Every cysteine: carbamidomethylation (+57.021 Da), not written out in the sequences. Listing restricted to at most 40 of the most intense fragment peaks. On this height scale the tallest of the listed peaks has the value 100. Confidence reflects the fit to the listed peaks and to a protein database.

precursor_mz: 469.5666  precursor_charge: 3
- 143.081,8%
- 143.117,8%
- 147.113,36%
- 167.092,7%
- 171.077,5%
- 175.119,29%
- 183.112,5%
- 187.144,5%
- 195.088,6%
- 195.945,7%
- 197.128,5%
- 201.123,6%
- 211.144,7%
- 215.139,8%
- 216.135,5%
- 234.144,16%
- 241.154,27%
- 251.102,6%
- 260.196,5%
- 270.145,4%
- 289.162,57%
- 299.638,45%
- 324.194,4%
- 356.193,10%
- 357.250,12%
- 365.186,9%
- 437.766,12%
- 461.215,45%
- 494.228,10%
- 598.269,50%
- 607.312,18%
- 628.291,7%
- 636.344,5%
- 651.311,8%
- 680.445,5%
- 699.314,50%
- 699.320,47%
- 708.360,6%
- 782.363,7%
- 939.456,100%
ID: KPDGTEATIEMSK, confident, 99%
Formula: C58H99N15O23S
Mass error: +1.5 ppm
Neutral mass: 1405.678 Da
Labelled peaks:
147.113  y1
607.312  y5
234.144  y2
494.228  y4
365.186  y3
628.291  b6
782.363  b8-H2O
708.360  y6
216.135  y2-H2O

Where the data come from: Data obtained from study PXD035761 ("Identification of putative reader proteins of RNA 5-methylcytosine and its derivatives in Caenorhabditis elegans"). Species: Caenorhabditis elegans. Conditions of this sample: material: whole worm lysate, RNA bait pulldown; time: gravid adult; medium: NGM plates with E. coli HB101. Digested with trypsin. Tandem mass spectra were obtained on Q Exactive. Processing: isotope clusters collapsed and converted to charge 1; other peaks left as measured.